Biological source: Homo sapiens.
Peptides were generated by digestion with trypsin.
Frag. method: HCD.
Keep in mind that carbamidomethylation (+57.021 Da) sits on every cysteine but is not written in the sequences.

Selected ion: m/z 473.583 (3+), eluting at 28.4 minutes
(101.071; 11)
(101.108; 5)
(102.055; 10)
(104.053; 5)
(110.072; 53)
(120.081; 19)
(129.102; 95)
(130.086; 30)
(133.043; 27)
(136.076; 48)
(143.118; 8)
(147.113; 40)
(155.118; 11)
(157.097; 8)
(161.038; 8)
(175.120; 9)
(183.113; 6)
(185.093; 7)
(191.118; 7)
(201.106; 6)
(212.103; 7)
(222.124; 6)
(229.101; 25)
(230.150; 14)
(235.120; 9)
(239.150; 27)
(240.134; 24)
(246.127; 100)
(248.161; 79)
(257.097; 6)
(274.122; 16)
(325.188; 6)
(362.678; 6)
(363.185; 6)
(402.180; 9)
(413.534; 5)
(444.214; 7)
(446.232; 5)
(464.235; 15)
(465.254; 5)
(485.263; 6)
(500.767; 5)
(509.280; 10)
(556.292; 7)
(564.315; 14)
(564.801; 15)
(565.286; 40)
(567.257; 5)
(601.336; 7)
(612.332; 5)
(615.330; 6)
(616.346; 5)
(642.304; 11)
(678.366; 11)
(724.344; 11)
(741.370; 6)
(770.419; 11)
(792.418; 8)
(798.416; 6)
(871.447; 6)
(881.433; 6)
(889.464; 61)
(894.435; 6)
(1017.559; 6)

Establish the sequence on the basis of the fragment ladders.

Precursor neutral mass is 1417.727 Da (m/z 473.583, charge state 3+).

Here is the y series, read from the C-terminus and starting from water plus a proton (19.018):
y1 147.113: +128.095 = K
y2 248.161: +101.048 = T
y3 363.185: +115.024 = D
y4 464.235: +101.050 = T
y5 565.286: +101.051 = T
y6 678.366: +113.080 = L/I
y8 889.464: +211.098 = a gap that fits N + P (order open)
y9 1017.559: +128.095 = K
Subtract the last y ion from the whole peptide (MH+): 401.18 = unidentified residues

b ladder as read from the N-terminus, with a proton (1.007) as the base:
b2 274.122: +273.115 = a gap that fits C(+57.02) + L/I, or S + W (order open)
b3 402.180: +128.058 = Q
b? 741.370: +339.190 = unidentified residues

What the steps support is (273.115 Da)QK(211.098 Da)LTTDTK; they leave the rest open. Mass does not tell L from I, so L stands for either.

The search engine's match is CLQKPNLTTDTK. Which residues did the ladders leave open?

C[+57.0215]L weighs 273.115, for the gap of 273.115.
PN weighs 211.096, for the gap of 211.098.
The whole peptide comes to 1417.724 Da, against 1417.727 measured.

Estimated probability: 99%
Assignments:
147.113,y1
248.161,y2
363.185,y3
464.235,y4
565.286,y5
678.366,y6
889.464,y8
1017.559,y9
509.280,y9^2+
274.122,b2
402.180,b3
741.370,b6
129.102,y1-18
130.086,y1-17
230.150,y2-18
871.447,y8-18
500.767,y9-17^2+
564.801,y10-17^2+
724.344,b6-17
362.678,b6-17^2+
133.043,a1
246.127,a2
212.103,internal-PN
325.188,internal-PNL
642.304,internal-PNLTTD
101.071,imm. Q
101.108,imm. K